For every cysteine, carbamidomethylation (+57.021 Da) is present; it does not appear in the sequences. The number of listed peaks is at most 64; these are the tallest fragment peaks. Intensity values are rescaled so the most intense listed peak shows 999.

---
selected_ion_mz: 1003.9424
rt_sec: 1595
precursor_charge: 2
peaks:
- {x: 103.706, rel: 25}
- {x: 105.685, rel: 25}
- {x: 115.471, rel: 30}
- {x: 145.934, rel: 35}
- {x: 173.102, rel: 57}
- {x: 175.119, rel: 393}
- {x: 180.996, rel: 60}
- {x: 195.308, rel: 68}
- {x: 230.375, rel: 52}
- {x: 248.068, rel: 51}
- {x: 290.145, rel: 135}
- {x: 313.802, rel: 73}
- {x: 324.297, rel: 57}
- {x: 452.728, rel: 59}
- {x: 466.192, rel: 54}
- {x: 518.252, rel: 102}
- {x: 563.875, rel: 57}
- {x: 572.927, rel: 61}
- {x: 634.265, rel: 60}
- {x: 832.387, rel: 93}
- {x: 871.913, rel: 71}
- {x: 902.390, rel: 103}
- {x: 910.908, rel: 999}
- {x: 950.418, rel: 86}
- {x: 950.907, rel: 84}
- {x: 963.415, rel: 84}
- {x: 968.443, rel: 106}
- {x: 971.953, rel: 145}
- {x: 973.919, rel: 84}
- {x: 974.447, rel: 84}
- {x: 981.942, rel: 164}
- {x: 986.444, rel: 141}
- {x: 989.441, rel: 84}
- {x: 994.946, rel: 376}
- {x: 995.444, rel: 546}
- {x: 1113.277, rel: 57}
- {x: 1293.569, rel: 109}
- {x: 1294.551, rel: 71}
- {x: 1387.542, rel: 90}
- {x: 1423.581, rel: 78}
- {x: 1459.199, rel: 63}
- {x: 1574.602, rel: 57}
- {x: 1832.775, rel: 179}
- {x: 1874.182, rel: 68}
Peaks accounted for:
y1	175.119
y2	290.145
y4	518.252
y7	832.387
y15-NH3²⁺	902.390
y15²⁺	910.908
y16²⁺	968.443
b9	989.441
p-H2O²⁺	994.946
p-NH3²⁺	995.444
y11	1293.569
b16	1832.775
Top candidate: ADNQRESSTWANEVEDR - 0.99
PTMs: none; Elemental formula: C80H123N27O34; Error: -1.2 ppm; Matched intensity: 59%; Measured neutral mass: 2005.870 Da; Residues whose order the peaks leave open: N3-E6, S7-T9, A11-E13, V14-E15

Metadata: Acquired with HCD fragmentation. Material: synthetic peptides.